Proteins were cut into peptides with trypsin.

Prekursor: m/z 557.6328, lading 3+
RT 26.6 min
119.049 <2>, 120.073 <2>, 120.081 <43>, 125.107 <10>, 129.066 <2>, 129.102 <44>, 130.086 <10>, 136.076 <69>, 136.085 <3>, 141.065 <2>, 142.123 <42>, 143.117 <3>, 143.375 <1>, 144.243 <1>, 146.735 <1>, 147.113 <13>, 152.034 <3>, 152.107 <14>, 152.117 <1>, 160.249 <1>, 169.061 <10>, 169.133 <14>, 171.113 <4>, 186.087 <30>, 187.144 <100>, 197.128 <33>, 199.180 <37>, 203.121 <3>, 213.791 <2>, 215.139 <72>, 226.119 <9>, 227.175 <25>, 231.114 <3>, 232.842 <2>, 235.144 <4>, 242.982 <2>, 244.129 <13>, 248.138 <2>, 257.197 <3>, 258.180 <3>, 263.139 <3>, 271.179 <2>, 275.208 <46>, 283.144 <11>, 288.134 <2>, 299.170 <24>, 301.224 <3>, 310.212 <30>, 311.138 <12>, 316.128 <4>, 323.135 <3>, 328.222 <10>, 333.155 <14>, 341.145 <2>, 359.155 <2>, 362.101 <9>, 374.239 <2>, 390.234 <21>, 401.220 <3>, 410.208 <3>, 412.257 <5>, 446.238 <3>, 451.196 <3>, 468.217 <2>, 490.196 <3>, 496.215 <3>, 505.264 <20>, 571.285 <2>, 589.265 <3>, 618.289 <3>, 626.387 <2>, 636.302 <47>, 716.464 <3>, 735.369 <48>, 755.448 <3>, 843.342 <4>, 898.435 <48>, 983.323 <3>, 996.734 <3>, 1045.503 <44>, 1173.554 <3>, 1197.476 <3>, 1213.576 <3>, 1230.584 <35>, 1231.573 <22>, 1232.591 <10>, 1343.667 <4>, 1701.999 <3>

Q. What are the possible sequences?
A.
  LTLLGQFYVMDDKK [0.99]

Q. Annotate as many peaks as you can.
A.
imm F 120.081
y1-H2O 129.102
y1-NH3 130.086
imm Y 136.076
LG-CO internal 143.117
y1 147.113
LG internal 171.113
GQ internal 186.087
a2 187.144
b2-H2O 197.128
LL-CO internal 199.180
VM-CO internal 203.121
b2 215.139
LL internal 227.175
VM internal 231.114
YV-CO internal 235.144
y4-H2O^2+ 244.129
y2-H2O 257.197
y2-NH3 258.180
YV internal 263.139
y2 275.208
FY-CO internal 283.144
LGQ internal 299.170
b3-H2O 310.212
FY internal 311.138
b3 328.222
GQF internal 333.155
DDK internal 359.155
MDD internal 362.101
y3 390.234
FYV internal 410.208
LLGQ internal 412.257
LGQF internal 446.238
MDDK internal 490.196
y4 505.264
y5-H2O 618.289
b6 626.387
y5 636.302
y6 735.369
b7-H2O 755.448
y7 898.435
y8 1045.503
y9 1173.554
y10 1230.584
y11 1343.667

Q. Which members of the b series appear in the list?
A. b2, b3 and b6.

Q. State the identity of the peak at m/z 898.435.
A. m/z 898.435 is due to y7, that is, the last 7 residues (YVMDDKK), charge 1+.

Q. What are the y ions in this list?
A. y1, y2, y3, y4, y5, y6, y7, y8, y9, y10 and y11.